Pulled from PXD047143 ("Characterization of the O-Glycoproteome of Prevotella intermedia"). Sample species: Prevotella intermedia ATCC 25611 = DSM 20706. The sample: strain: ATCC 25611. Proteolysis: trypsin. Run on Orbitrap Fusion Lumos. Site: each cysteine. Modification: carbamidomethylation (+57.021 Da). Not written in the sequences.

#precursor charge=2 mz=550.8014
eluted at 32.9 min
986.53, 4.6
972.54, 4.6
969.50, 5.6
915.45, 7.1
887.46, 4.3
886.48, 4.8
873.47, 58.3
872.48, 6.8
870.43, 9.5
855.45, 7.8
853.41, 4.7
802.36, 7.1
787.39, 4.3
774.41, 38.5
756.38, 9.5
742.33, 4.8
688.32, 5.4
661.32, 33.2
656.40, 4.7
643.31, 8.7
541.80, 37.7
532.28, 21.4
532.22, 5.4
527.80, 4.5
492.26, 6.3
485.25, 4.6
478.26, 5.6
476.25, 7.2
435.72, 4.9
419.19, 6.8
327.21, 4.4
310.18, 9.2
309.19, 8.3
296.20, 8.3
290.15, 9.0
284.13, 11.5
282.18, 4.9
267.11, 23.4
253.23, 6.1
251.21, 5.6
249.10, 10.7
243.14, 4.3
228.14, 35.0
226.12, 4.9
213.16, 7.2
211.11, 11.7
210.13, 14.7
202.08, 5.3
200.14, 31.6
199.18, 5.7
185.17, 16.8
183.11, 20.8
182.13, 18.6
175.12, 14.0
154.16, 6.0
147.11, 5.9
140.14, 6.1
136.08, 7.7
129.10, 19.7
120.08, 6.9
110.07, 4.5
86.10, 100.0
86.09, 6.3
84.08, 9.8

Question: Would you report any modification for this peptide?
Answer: Modifications to report: none.

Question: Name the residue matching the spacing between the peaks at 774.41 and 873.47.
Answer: Observed 99.06, residue mass 99.07, matched to valine (V).

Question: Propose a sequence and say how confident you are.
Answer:
1. QVVLEIEDR 99%

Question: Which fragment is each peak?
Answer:
| m/z | ion |
|---|---|
| 86.10 | Imm-L/I |
| 175.12 | y1 |
| 185.17 | internal-VL-CO |
| 200.14 | a2 |
| 210.13 | b2-H2O |
| 211.11 | b2-NH3 |
| 213.16 | internal-VL |
| 228.14 | b2 |
| 243.14 | internal-LE |
| 290.15 | y2 |
| 309.19 | b3-H2O |
| 310.18 | b3-NH3 |
| 327.21 | b3 |
| 419.19 | y3 |
| 478.26 | y8-NH3++ |
| 532.28 | y4 |
| 541.80 | parent-H2O++ |
| 643.31 | y5-H2O |
| 661.32 | y5 |
| 774.41 | y6 |
| 873.47 | y7 |
| 972.54 | y8 |

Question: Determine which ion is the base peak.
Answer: Peak at m/z 86.10, assigned Imm-L/I: the immonium ion of leucine or isoleucine.

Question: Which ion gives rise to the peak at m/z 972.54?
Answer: The peak at m/z 972.54 belongs to y8, i.e. the last 8 residues (VVLEIEDR), charge 1+.